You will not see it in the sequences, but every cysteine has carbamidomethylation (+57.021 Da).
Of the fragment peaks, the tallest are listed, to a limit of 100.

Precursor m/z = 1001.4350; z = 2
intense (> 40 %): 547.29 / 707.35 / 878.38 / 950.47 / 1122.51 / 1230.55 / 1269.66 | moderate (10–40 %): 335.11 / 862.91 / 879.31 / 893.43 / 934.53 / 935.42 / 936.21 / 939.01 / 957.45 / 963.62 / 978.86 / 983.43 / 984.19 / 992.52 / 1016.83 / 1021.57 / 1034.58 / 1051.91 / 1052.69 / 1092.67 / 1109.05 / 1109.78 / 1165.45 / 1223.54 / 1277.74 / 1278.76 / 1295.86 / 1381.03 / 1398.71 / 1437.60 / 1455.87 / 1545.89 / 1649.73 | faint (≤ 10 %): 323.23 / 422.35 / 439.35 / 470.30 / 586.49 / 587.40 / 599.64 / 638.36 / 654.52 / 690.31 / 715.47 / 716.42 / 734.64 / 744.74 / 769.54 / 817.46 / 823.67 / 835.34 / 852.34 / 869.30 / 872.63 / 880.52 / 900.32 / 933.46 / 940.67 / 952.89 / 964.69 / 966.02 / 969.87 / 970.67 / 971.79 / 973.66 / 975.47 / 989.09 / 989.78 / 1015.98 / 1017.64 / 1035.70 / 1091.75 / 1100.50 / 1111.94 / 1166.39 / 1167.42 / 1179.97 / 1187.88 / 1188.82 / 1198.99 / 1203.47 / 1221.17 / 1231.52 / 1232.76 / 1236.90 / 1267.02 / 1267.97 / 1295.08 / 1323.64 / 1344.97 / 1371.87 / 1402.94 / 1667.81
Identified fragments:
335.11	y2
547.29	y4
707.35	y5
893.43	y6
950.47	y7
1021.57	y8
1122.51	y9
1269.66	y10
1398.71	y11
1545.89	y12
1052.69	b10
1109.78	b11
1295.86	b12
1455.87	b13
1667.81	b15
690.31	y5-NH3
933.46	y7-NH3
439.35	b5-H2O
586.49	b6-H2O
715.47	b7-H2O
716.42	b7-NH3
963.62	b9-H2O
1034.58	b10-H2O
1091.75	b11-H2O
1092.67	b11-NH3
1277.74	b12-H2O
1649.73	b15-H2O
992.52	prec-H2O^2
964.69	b9-H2O isotope
Shortlist:
- QGATVFEFTAGWCPDCR - secure
Modifications: only the fixed ones; Formula: C87H124N24O27S2; Calculated mass: 2000.8509 Da; Bonds covered: 10 of 16; Protein match: Thioredoxin homolog (NWMN_1637, A0A0H3K931); Position in protein: 15-31; Precursor neutral mass: 2000.855 Da; Order not shown by the fragments: Q1-V5, P14-D15, C16-R17

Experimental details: This one is from Staphylococcus aureus subsp. aureus str. Newman. For digestion, trypsin was used. Fragmentation method: CID. Fragments were measured at unit resolution, so match them within 0.5 m/z.